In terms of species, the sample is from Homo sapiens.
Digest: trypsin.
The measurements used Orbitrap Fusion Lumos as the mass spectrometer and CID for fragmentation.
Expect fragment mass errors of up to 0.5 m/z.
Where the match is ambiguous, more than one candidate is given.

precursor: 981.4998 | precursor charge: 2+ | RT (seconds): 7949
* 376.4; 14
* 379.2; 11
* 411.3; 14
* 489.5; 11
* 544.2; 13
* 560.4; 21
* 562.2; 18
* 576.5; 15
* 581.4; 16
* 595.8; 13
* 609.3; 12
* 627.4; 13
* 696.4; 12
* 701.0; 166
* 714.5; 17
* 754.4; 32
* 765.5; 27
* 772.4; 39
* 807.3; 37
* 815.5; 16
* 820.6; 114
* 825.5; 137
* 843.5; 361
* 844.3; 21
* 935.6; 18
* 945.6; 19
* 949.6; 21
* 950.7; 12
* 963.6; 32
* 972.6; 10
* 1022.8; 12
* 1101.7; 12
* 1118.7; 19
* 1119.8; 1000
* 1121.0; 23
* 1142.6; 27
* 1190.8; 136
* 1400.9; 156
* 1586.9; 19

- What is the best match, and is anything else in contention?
  ESSEEPLAPSDPFSLK[+229.1629] (confidence 99%)

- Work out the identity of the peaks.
  376.4: y1 | 489.5: y2 | 560.4: y8²⁺ | 576.5: y3 | 701.0: y11²⁺ | 754.4: b7-H2O | 765.5: y12²⁺ | 772.4: b7 | 820.6: y5 | 825.5: b8-H2O | 843.5: b8 | 844.3: b8 13C | 935.6: y6 | 1101.7: y8-H2O | 1119.8: y8 | 1142.6: b11 | 1190.8: y9 | 1400.9: y11 | 1586.9: b15

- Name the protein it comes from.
  Ankyrin repeat domain-containing protein 27 (ANKRD27, Q96NW4), residues 121 to 136.